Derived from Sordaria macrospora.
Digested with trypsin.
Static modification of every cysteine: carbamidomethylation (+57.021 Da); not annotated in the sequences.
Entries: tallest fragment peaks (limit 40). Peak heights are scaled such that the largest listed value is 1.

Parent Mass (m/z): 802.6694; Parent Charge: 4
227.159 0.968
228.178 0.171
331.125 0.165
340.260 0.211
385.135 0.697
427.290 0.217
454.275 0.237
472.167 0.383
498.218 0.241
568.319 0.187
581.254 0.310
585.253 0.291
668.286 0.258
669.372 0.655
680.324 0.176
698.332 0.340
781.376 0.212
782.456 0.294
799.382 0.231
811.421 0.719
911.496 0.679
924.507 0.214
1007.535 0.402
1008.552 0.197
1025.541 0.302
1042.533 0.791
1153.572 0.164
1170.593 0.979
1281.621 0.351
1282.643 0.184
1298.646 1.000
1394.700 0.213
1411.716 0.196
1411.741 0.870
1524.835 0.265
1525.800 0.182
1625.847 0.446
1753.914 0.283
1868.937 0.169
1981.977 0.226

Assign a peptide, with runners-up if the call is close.
ILISPDGDITVTNDGATILQQMEITNHVAK
Certainty: 99%
Also possible: nothing close

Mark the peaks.
internal-TND (331.125); b3 (340.260); internal-PDGD (385.135); b4 (427.290); y4 (454.275); internal-PDGDI (498.218); y5 (568.319); y6 (669.372); y7 (782.456); b8 (811.421); y8 (911.496); b9 (924.507); b10-H2O (1007.535); b10 (1025.541); y9 (1042.533); y10-NH3 (1153.572); y10 (1170.593); y11-NH3 (1281.621); y11 (1298.646); y12-NH3 (1394.700); y12 (1411.741); y13 (1524.835); y14 (1625.847); y16 (1753.914); y17 (1868.937)

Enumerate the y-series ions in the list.
y4, y5, y6, y7, y8, y9, y10, y11, y12, y13, y14, y16 and y17.

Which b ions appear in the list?
b3, b4, b8, b9 and b10.

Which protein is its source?
T-complex protein 1 subunit epsilon (SMACR_06155, A0A8S8ZFU0), residues 65 to 94.